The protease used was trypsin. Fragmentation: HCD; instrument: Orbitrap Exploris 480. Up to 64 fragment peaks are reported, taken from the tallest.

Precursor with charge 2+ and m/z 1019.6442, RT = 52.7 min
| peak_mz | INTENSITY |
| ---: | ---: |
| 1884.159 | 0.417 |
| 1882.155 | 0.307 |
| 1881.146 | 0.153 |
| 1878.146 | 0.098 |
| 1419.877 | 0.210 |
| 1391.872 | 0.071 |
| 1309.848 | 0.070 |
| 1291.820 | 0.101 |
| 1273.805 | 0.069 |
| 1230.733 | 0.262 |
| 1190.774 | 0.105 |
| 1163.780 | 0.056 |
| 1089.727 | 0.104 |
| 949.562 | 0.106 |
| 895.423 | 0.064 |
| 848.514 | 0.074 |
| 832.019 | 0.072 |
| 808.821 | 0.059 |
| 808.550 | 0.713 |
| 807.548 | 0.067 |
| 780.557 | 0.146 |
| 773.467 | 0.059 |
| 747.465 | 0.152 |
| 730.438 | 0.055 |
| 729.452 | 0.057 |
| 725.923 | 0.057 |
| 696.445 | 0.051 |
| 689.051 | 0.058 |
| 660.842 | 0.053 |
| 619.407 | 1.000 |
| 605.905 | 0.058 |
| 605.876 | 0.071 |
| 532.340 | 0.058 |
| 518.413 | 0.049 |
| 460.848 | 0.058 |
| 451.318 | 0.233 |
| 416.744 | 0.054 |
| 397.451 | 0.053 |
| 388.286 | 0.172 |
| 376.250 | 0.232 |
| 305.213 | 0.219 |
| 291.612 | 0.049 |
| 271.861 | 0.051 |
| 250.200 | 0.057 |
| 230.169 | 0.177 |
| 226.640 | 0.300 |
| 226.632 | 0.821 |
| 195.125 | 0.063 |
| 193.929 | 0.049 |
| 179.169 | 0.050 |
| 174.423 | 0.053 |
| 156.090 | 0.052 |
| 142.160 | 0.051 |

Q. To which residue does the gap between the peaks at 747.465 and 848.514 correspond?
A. gap=101.049; residue=threonine (T); residue mass=101.048

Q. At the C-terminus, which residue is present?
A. The residue is lysine (K).

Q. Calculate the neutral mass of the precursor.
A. 2037.274 Da, i.e. (m/z − 1.00728) × 2.

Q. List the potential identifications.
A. (+304.21)-AK(+304.21)PLATTQPAK(+304.21), probability 99%

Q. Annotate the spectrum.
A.
y3 619.407
b2 808.550
y9 1230.733
y1 451.318
b1 376.250
whole tag 305.213
b8 1419.877
y4 747.465
a2 780.557
y6 949.562
b6 1190.774
b5 1089.727
b7 1291.820
y5 848.514
y10(2+) 832.019
b7-H2O 1273.805
y4-H2O 729.452
y4-NH3 730.438

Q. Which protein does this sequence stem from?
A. Microtubule-associated protein 4 (Map4, P27546), residues 672 to 682.

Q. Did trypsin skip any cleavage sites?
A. None.

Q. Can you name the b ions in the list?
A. b1, b2, b5, b6, b7 and b8.

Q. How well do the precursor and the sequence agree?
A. Against the calculated m/z of 1019.6457, the error is -1.4 ppm.